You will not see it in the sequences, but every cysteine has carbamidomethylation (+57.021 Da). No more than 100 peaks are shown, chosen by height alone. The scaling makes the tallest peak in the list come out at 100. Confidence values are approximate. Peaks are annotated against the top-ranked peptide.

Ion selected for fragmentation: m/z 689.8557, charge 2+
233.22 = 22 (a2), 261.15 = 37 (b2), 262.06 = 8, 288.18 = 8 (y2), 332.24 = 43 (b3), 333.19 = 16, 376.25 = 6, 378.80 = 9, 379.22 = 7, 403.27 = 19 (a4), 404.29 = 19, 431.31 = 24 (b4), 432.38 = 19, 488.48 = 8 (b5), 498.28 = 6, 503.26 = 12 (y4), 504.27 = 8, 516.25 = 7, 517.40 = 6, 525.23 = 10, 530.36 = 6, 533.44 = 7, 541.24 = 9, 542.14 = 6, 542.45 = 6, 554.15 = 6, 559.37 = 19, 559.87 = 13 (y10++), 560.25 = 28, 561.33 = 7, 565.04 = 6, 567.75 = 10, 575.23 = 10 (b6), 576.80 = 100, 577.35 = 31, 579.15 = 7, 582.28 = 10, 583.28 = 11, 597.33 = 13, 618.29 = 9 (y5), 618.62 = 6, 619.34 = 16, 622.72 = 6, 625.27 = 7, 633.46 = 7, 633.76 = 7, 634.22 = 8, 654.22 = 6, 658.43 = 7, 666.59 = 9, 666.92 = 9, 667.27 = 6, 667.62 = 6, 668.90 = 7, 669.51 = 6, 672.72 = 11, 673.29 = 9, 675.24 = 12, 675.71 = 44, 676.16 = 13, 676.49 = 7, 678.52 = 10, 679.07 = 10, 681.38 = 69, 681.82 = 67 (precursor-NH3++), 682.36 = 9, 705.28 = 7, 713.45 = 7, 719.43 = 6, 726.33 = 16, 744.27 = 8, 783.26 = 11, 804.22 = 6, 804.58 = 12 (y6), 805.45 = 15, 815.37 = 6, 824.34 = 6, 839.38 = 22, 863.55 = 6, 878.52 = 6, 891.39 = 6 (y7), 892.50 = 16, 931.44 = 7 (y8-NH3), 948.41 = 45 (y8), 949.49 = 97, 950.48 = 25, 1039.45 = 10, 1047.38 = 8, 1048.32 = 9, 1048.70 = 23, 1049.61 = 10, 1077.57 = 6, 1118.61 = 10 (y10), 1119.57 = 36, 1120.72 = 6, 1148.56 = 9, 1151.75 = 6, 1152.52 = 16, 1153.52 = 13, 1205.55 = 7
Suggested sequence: FLAVGSWDNTIR
Confidence: 99%
Elemental formula: C63H95N17O18
Precursor error: -5.3 ppm
Bonds covered: 8 of 11
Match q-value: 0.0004
Source protein: DNA damage-binding protein 1 (AB1Y20_023502, A0AB34JEM3)
Position in protein: 601-612
Species: Prymnesium parvum
Precursor neutral mass: 1377.697 Da
Residues whose order the peaks leave open: F1-L2, N9-T10, I11-R12

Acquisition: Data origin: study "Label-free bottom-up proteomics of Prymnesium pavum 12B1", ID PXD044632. The sample comes from Prymnesium parvum. Experimental condition: strain: 12B1; material: lyophilized cell pellet; extract: tryptic peptides (urea/SDS lysate). The protein sample was treated with trypsin for digestion. The measurements used Orbitrap Fusion as the mass spectrometer and CID for fragmentation. Expect fragment mass errors of up to 0.5 m/z.